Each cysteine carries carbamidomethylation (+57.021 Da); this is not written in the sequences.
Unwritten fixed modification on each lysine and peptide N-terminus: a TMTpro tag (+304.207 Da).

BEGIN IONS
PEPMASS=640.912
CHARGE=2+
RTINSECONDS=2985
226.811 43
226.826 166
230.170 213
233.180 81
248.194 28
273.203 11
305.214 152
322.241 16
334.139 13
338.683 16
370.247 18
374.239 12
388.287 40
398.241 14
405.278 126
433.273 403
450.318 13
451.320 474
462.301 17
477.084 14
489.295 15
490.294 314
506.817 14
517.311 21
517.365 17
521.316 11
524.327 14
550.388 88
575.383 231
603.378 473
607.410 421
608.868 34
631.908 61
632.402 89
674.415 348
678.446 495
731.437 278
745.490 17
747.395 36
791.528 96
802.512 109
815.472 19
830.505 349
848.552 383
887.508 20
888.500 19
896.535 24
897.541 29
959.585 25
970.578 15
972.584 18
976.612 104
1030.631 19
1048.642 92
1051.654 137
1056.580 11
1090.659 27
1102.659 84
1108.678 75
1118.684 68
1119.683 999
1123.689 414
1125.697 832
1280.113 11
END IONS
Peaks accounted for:
* 305.21 = cleaved tag
* 405.28 = a1
* 433.27 = b1
* 451.32 = y1
* 462.30 = a2
* 490.29 = b2
* 550.39 = y2
* 575.38 = a3
* 603.38 = b3
* 607.41 = y3
* 631.91 = prec-H2O^2+
* 632.40 = prec-NH3^2+
* 674.42 = b4
* 678.45 = y4
* 731.44 = b5
* 791.53 = y5
* 802.51 = a6
* 830.51 = b6
* 848.55 = y6
What it could be:
#1 QGIAGVK, 0.99
Formula: C45[13C]14H103N11[15N]4O15
Calculated monoisotopic mass: 1279.8109 Da
Matched intensity: 56%
Bond coverage: 6 of 6
Measured neutral mass: 1279.809 Da
Order not fixed by the main ion series: none

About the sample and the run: Digestion: trypsin. Tandem mass spectra were obtained on Orbitrap Fusion Lumos.